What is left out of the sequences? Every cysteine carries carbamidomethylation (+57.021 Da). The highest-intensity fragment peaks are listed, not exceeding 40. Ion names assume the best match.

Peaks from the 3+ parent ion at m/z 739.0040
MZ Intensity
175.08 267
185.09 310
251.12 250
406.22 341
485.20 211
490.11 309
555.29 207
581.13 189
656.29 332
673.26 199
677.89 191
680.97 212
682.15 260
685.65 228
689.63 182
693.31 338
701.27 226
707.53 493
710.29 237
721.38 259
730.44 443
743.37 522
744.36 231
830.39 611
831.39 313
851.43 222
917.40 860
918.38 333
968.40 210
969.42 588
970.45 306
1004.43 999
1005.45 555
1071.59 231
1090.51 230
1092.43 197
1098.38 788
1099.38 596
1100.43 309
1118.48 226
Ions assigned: 185.09 -> y1 +R[Label:13C(6)15N(4)], 555.29 -> y4 +EQI, 656.29 -> y5 +T, 743.37 -> y6 +S, 830.39 -> y7 +S, 917.40 -> y8 +S, 1004.43 -> y9 +S, 251.12 -> b2 +IH, 581.13 -> b5 +QDS, 710.29 -> b6 +E, 969.42 -> b9 +SGD, 485.20 -> b9^2+, 1098.38 -> b10 +E, 693.31 -> b13^2+ +LSS, 744.36 -> y6 M+1, 831.39 -> y7 M+1, 918.38 -> y8 M+1, 970.45 -> b9 M+1, 1005.45 -> y9 M+1, 1099.38 -> b10 M+1
Proposed sequence: IHQDSESGDELSSSSTEQIR[Label:13C(6)15N(4)], probability 0.99
PTMs: a heavy SILAC label on R20 | Elemental formula: C81[13C]6H141N23[15N]4O40 | Calculated mass: 2213.9912 Da | Precursor error: -0.5 ppm | From protein: Rho GTPase-activating protein 12 (ARHGAP12, Q8IWW6) | Protein positions: 209-228 | Measured neutral mass: 2213.990 Da | Order not shown by the fragments: I1-H2, Q3-S5, S7-D9, E17-I19

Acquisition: The analysed material came from Homo sapiens. The peptides were measured on Orbitrap Fusion. Fragments were measured at unit resolution, so match them within 0.5 m/z.